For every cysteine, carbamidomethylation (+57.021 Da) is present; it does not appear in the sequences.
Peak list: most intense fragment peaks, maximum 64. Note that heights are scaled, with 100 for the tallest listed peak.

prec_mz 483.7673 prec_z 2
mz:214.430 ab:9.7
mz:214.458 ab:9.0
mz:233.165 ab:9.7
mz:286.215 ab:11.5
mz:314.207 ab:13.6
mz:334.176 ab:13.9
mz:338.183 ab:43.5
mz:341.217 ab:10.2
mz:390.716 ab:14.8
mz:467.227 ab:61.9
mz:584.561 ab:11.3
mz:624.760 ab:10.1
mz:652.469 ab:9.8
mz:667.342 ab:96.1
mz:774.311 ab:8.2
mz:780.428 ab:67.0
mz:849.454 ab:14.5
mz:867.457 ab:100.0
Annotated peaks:
867.457,y6
667.342,y4
780.428,y5
467.227,y3
338.183,y2
390.716,y5^2
849.454,y6-18
334.176,y4^2
314.207,internal-LK(lac)
286.215,internal-LK(lac)-28
Top hit: VSLK(lac)EYR, probability 75%

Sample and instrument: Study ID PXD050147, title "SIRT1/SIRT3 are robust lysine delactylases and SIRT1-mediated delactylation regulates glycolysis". Taxonomy: Homo sapiens. Experimental condition: strain: HepG2; material: cells; health: hepatoblastoma; genotype: SIRT1 knockout; extract: lysine lactylation peptide enrichment (pan anti-Kla). Enzyme: trypsin. Data were collected with HCD fragmentation on Q Exactive HF.